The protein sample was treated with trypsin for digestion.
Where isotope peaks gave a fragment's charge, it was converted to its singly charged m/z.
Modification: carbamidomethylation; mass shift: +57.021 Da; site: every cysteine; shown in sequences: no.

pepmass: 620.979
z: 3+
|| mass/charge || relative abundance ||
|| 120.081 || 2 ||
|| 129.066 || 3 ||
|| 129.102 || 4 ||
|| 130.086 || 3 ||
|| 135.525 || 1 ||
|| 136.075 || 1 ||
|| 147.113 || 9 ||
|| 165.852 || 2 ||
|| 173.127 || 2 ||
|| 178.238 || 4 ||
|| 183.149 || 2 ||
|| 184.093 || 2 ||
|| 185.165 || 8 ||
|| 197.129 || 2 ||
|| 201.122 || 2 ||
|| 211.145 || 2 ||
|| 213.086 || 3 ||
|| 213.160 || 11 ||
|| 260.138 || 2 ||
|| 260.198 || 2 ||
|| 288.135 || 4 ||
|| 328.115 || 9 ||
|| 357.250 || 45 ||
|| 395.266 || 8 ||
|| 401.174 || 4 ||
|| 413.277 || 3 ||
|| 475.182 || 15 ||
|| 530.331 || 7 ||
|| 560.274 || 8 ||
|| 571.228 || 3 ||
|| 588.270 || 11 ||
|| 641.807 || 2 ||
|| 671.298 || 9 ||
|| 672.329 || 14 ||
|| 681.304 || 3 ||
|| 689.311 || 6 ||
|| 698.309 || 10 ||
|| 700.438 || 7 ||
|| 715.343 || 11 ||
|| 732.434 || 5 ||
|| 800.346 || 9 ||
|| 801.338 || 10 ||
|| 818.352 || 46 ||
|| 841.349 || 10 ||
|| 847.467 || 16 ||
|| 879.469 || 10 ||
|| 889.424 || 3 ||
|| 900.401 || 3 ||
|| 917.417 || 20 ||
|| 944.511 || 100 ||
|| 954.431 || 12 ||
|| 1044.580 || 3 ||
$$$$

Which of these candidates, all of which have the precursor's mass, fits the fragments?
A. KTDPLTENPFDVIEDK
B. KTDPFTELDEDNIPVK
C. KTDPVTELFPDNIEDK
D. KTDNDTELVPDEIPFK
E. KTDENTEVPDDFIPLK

E, which is KTDENTEVPDDFIPLK. Counting the matched b and y ions gives 1 for A, 1 for B, 1 for C, 3 for D and 10 for E.

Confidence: high
Annotated peaks: imm. F at 120.081, y1-H2O at 129.102, y1-NH3 at 130.086, y1 at 147.113, int. IP-CO at 183.149, int. VP at 197.129, int. IP at 211.145, int. PD at 213.086, y2 at 260.198, int. PDD at 328.115, y3 at 357.250, b7-NH3 2+ at 401.174, int. PDDF at 475.182, b5-NH3 at 571.228, b5 at 588.270, b6-H2O at 671.298, b6 at 689.311, y6 at 732.434, b7-H2O at 800.346, b7-NH3 at 801.338, b7 at 818.352, y7 at 847.467, a8 at 889.424, b8-NH3 at 900.401, b8 at 917.417, y8 at 944.511